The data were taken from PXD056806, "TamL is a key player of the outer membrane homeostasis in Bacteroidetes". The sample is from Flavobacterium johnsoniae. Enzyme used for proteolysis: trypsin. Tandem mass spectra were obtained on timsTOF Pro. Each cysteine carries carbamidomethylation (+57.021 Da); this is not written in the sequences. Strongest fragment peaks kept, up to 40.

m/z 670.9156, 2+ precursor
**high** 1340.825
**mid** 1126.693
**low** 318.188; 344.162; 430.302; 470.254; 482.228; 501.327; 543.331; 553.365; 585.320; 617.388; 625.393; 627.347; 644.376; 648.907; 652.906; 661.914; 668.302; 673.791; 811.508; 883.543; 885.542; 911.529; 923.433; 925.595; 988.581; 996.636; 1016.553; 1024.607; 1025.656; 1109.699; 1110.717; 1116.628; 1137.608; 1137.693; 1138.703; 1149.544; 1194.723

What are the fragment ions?
y4+ (430.30), y10+ (1025.66), y11+ (1126.69), b6+ (644.38), b9+ (911.53), b10+ (1024.61), b11+ (1137.69), b12+ (1194.72), b5-H2O+ (470.25), b6-NH3+ (627.35), a11+ (1109.70), p-H2O++ (661.91), p+ (1340.83), b11+ M+1 (1138.70)

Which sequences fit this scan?
TITTARPGIIIGK (very high, 99%)

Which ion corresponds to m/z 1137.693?
m/z 1137.693 is labelled b11+, which refers to the first 11 residues (TITTARPGIII), charge 1+.

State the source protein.
Small ribosomal subunit protein uS3 (rpsC, A5FMZ4), residues 66 to 78.

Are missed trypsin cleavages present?
None.

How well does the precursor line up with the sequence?
Theory gives m/z 670.9166; the error is then -1.6 ppm.